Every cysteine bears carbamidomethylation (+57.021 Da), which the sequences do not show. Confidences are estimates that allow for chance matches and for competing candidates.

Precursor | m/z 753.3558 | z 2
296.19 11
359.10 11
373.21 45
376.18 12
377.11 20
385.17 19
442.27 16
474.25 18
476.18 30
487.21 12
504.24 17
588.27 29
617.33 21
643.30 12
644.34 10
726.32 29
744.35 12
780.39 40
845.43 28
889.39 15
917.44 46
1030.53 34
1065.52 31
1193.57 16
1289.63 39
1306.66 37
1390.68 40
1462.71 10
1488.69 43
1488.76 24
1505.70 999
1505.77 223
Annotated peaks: 376.18 y3 +NDK; 504.24 y4 +Q; 617.33 y5 +I; 780.39 y6 +Y; 917.44 y7 +H; 1030.53 y8 +L; 1289.63 y10 +CV; 1390.68 y11 +T; 377.11 b3 +DTC; 476.18 b4 +V; 726.32 b6 +LH; 889.39 b7 +Y; 487.21 y4-NH3; 359.10 b3-H2O; 744.35 parent-H2O(2+); 1505.70 parent
Hits:
#1 DTCVLHYIQNDK 0.99
Mods: only the fixed ones
Precursor mass error: -0.7 ppm
Share of listed intensity explained: 71%
Cleavages seen: 9 of 11
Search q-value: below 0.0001
From protein: Xaa-Pro aminopeptidase (Amuc_1106, B2UR47)
Species: Akkermansia muciniphila
Measured neutral mass: 1504.697 Da
Looks chimeric with: VTLQGYGNSLTPEK/2 at m/z 753.89, with 373.21 y3; 442.27 b4; 474.25 y4; 845.43 y8; 1065.52 y10; 1193.57 y11; 1306.66 y12

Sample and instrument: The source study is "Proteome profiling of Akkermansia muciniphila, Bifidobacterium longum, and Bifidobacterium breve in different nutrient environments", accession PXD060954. Sample source (organism): Akkermansia muciniphila ATCC BAA-835. Sample conditions: strain: ATCC BAA-835; treatment: monoculture; medium: BHI base medium; material: cell pellet; time: 24 h. Proteolysis: trypsin. Measured on timsTOF Pro.